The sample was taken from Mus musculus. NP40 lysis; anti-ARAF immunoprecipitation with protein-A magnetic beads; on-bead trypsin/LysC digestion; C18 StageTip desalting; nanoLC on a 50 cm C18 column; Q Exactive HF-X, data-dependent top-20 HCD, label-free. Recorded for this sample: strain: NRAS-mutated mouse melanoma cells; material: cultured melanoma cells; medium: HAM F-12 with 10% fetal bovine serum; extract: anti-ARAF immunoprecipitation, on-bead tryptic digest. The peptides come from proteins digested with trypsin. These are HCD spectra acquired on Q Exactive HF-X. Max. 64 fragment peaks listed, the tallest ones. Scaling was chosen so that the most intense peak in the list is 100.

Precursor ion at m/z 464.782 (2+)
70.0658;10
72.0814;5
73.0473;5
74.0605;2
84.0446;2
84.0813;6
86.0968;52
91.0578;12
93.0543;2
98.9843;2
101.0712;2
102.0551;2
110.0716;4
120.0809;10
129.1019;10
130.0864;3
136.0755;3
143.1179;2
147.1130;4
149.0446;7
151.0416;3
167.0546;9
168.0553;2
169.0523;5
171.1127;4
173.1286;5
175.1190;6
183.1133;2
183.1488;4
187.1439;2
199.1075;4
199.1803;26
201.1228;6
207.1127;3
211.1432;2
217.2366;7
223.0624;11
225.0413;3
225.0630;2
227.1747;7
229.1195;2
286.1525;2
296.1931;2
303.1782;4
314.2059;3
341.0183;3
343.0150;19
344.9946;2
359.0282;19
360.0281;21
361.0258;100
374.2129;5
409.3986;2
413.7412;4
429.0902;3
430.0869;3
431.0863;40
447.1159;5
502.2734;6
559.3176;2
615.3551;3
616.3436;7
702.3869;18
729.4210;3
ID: LLSLQAQR (confidence 99%)
PTMs: none | Share of listed intensity explained: 26% | Bonds covered: 6 of 7 | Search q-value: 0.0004 | Source protein: Transcription initiation factor TFIID subunit 4B (Taf4b, G5E8Z2) | Position in protein: 576-583
Peak identities:
  86.0968 Imm-L/I
  199.1803 a2
  702.3869 y6
  227.1747 b2
  175.1190 y1
  502.2734 y4
  374.2129 y3
  303.1782 y2
  314.2059 b3
  615.3551 y5
  286.1525 y2-NH3
  101.0712 Imm-Q
  296.1931 b3-H2O
  84.0446 Imm-Q-NH3